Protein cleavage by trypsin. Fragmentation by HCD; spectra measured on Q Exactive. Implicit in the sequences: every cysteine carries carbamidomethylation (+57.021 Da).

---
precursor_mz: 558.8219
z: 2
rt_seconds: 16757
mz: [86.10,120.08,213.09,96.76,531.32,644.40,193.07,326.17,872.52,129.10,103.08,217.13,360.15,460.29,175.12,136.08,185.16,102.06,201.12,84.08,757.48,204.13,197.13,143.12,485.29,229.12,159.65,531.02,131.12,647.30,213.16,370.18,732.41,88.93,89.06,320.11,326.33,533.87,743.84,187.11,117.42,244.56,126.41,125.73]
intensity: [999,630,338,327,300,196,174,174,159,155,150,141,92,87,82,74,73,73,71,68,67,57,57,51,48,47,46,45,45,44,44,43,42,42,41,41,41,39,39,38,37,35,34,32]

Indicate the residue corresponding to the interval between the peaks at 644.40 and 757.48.
The difference is 113.08, which corresponds to leucine or isoleucine (L/I), residue mass 113.08.

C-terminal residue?
Arginine (R)

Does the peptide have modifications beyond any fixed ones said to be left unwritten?
No, nothing to report.

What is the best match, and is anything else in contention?
FPDLIATLAR, 99%

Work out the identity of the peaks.
imm L/I = 86.10; imm F = 120.08; y1 = 175.12; int(DL-CO) = 201.12; int(PD) = 213.09; a2 = 217.13; int(DL) = 229.12; int(PDL) = 326.17; b3 = 360.15; y4 = 460.29; y9++ = 485.29; y5 = 531.32; y6 = 644.40; y7 = 757.48; y8 = 872.52

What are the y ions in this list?
y1, y4, y5, y6, y7, y8 and y9.

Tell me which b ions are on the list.
b3.

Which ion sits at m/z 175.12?
m/z 175.12 represents y1, namely the last residue (R), charge 1+.